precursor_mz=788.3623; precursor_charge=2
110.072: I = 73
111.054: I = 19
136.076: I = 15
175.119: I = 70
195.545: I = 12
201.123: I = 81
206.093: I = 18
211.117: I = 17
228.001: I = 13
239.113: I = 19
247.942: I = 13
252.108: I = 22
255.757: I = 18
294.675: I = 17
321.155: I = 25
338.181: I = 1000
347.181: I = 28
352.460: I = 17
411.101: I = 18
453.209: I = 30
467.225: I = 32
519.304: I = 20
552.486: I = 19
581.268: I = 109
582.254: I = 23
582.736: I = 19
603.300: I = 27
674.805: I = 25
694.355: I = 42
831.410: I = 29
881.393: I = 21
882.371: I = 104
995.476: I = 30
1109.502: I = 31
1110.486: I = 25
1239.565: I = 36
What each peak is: 110.072 [imm H], 136.076 [imm Y], 175.119 [y1], 201.123 [a2], 211.117 [int TH-CO], 239.113 [int TH], 252.108 [int HN], 321.155 [y2-NH3], 338.181 [y2], 453.209 [y3], 467.225 [b4], 581.268 [b5], 582.254 [y4], 694.355 [b6], 831.410 [b7], 882.371 [y6], 1109.502 [y8]
Putative peptide: DITHNIHYEN(+0.98)YR [secure, 99%]
Modified residues: deamidation on N10
Precursor error: -0.8 ppm
Intensity explained: 81%
Bonds covered: 8 of 11
Taxon: Homo sapiens
Observed mass: 1574.710 Da

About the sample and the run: The specimen is from Homo sapiens. Proteolytic enzyme: trypsin. Fragmentation was done with HCD.